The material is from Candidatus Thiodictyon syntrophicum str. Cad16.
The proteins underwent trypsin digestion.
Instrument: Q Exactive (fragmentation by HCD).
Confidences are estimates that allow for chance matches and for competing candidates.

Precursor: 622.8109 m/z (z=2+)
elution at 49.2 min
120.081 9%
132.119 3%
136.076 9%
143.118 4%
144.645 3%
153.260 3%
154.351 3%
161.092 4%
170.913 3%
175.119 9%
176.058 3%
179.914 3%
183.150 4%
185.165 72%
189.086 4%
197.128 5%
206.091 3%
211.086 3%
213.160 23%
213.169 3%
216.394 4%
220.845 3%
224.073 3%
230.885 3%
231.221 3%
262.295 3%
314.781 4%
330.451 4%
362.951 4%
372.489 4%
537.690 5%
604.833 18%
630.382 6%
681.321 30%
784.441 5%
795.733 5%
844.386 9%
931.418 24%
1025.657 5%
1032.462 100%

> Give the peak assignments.
1032.462 → y8
185.165 → a2
681.321 → y5
931.418 → y7
213.160 → b2
136.076 → imm(Y)
175.119 → y1
844.386 → y6
120.081 → imm(F)
189.086 → internal TS
161.092 → internal TS-CO

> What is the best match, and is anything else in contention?
- LVTSYTEFER	secure

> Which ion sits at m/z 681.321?
m/z 681.321 is labelled y5, which refers to the last 5 residues (TEFER), charge 1+.

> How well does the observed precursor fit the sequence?
Against the calculated m/z of 622.8115, the error is -1.0 ppm.

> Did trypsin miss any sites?
It has none.